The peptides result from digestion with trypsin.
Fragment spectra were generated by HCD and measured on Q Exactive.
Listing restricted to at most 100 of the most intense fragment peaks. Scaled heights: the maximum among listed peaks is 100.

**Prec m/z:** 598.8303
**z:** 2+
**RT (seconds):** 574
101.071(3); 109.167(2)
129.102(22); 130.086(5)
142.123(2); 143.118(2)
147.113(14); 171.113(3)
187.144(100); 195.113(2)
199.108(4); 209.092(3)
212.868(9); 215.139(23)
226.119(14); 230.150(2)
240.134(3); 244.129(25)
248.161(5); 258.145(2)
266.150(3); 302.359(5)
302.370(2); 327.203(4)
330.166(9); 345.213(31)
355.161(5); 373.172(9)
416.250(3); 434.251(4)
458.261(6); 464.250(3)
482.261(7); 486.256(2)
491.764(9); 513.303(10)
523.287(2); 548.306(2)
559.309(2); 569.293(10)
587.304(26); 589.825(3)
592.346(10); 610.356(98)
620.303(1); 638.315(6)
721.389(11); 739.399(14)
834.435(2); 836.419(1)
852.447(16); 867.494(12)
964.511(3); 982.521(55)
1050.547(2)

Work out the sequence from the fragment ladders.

The precursor m/z of 598.8303 at charge 2+ translates to a neutral mass of 1195.646 Da.

y ladder as read from the C-terminus, with water plus a proton (19.018) as the base:
y1 147.113: +128.095 = K
y2 248.161: +101.048 = T
y3 345.213: +97.052 = P
y4 416.250: +71.037 = A
y5 513.303: +97.053 = P
y6 610.356: +97.053 = P
y7 739.399: +129.043 = E
y8 867.494: +128.095 = K
y9 982.521: +115.027 = D
Step from the last y ion to MH+: 214.13 = a gap that fits L/I + T (order open)

b series, read from the N-terminus, starting from a proton (1.007):
b2 215.139: +214.132 = a gap that fits L/I + T (order open)
b3 330.166: +115.027 = D
b4 458.261: +128.095 = K
b5 587.304: +129.043 = E
b? 852.447: +265.143 = a gap that fits H + K (order open)
b? 1050.547: +198.100 = a gap that fits P + T (order open)
MH+ - H2O - last b ion: 128.10 = K

The steps fix (214.132 Da)DKEPPAPTK, where a mass stands for residues that they leave open.

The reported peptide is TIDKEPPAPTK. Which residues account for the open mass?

- TI: calculated 214.132, observed 214.132
The peptide's calculated mass is 1195.645 Da.

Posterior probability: 99%
Matched peaks:
y1-H2O: 129.102
y1-NH3: 130.086
y1: 147.113
internal PT-CO: 171.113
a2: 187.144
internal PP: 195.113
internal PT: 199.108
b2: 215.139
y2-H2O: 230.150
internal KE-H2O: 240.134
internal DK: 244.129
y2: 248.161
internal KE: 258.145
internal PPA: 266.150
y3-H2O: 327.203
b3: 330.166
y3: 345.213
internal DKE-H2O: 355.161
internal DKE: 373.172
y4: 416.250
y8++: 434.251
b4: 458.261
internal PPAPT: 464.250
internal IDKE: 486.256
y9++: 491.764
y5: 513.303
y10++: 548.306
a5: 559.309
b5-H2O: 569.293
b5: 587.304
prec-H2O++: 589.825
y6-H2O: 592.346
y6: 610.356
y7-H2O: 721.389
y7: 739.399
b8-H2O: 834.435
b8: 852.447
y8: 867.494
y9-H2O: 964.511
y9: 982.521
b10: 1050.547